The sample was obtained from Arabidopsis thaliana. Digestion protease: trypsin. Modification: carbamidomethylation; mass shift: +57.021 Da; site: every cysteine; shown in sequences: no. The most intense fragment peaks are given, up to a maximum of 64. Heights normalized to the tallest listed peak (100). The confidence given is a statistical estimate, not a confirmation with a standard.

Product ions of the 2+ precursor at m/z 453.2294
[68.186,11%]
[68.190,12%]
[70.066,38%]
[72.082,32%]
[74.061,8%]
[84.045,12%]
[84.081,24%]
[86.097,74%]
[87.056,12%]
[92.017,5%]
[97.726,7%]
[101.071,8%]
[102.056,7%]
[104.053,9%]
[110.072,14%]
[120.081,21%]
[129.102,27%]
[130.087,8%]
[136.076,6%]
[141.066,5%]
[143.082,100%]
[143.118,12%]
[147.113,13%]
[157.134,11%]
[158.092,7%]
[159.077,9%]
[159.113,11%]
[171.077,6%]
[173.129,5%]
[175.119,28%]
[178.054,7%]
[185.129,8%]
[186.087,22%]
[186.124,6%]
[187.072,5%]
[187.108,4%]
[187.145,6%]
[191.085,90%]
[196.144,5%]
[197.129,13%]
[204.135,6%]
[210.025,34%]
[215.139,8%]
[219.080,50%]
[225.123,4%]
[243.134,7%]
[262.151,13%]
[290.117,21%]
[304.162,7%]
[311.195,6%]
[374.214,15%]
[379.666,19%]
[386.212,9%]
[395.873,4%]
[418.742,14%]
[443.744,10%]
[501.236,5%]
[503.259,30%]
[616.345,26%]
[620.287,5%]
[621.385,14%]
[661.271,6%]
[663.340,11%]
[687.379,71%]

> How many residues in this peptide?
8 residues long.

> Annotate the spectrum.
84.045	Imm-E-H2O
86.097	Imm-L/I
101.071	Imm-Q
102.056	Imm-E
104.053	Imm-M
158.092	y1-NH3
175.119	y1
191.085	a2
219.080	b2
290.117	b3
374.214	y3
503.259	y4
616.345	y5
687.379	y6

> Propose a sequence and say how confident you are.
SMALEQAR (high)

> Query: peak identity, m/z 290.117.
For m/z 290.117, the assignment is b3: the first 3 residues (SMA), charge 1+.